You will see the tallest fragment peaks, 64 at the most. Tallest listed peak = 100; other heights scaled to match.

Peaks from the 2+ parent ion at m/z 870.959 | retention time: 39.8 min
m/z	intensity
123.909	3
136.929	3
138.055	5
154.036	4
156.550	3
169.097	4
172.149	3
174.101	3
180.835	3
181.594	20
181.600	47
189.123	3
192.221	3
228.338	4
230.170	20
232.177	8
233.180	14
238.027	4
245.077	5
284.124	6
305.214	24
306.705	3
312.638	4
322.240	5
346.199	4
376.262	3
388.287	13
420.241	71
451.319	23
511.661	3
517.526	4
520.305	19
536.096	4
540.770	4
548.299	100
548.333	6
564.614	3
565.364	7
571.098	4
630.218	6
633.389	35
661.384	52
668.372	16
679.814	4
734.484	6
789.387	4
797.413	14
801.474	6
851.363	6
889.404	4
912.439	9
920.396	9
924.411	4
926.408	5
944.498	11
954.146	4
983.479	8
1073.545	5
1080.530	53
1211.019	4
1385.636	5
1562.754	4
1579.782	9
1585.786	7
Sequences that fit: {"(tmtpro)-DQLPADECNK(tmtpro)": "99%"}
Chemical formula: C61[13C]14H123N15[15N]4O25S
Calculated mass: 1739.9009 Da
Matched intensity: 63%
Bond coverage: 9 of 9
Organism: Mus musculus
Measured neutral mass: 1739.903 Da
Fragment assignments: 451.319 y1 +K(tmtpro); 565.364 y2 +N; 668.372 y3 +C; 797.413 y4 +E; 912.439 y5 +D; 983.479 y6 +A; 1080.530 y7 +P; 540.770 y7^2; 420.241 b1 +(tmtpro)-D; 548.299 b2 +Q; 661.384 b3 +L; 944.498 b6 +PAD; 1073.545 b7 +E; 548.333 y2-NH3; 520.305 a2; 633.389 a3; 169.097 int PA; 245.077 int DE; 284.124 int PAD; 630.218 int PADECN; 305.214 intact tag

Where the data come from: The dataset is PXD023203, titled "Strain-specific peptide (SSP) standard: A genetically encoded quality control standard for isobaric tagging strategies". Sample: Mus musculus. Experimental condition: material: liver; mixed channels: liver from 8 mouse strains (129S1/SvImJ, A/J, C57BL/6J, CAST/EiJ, NOD/ShiLtJ, NZO/HlLtJ, PWK/PhJ, WSB/EiJ). Proteins were proteolysed with trypsin. Fragmentation was carried out by HCD, with Orbitrap Eclipse as the instrument.